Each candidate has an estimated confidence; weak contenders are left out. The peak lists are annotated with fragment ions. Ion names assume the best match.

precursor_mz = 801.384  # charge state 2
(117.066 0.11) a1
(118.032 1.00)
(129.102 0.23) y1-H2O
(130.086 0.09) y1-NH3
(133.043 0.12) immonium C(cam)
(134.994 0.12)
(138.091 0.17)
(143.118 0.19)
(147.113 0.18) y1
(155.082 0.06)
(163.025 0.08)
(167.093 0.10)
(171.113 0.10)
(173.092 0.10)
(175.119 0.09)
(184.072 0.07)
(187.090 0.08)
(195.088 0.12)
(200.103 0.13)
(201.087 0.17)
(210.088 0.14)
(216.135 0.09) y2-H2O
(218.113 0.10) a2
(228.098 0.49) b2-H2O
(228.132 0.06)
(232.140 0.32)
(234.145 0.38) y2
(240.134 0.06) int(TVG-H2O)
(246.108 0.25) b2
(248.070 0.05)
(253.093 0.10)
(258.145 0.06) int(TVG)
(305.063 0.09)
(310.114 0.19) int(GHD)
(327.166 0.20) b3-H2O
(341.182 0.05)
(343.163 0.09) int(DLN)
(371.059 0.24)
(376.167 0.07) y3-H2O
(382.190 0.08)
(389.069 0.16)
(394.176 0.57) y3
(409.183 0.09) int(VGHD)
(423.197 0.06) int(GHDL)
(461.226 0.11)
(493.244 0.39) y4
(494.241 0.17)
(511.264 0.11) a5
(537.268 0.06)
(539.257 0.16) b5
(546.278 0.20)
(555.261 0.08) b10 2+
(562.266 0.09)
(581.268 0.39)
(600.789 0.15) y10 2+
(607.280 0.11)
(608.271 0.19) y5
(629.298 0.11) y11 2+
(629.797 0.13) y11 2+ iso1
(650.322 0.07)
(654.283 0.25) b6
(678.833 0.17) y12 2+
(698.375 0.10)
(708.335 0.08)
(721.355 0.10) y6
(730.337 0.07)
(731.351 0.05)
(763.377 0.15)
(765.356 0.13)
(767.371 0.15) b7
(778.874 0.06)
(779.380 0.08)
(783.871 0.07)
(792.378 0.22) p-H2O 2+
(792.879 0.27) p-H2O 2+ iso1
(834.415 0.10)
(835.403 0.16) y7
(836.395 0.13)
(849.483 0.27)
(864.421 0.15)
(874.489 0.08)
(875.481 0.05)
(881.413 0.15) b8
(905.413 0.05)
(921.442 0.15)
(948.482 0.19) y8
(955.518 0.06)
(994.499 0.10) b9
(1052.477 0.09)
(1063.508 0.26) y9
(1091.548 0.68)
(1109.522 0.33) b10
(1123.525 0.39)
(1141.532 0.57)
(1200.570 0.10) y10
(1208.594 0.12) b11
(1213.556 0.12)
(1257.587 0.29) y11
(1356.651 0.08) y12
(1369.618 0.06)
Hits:
* (cam)-STVGHDLNLDVC(cam)SK 60%

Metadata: Sample conditions: method: data-dependent acquisition. Proteolytic enzyme: trypsin. Fragmentation was done with HCD.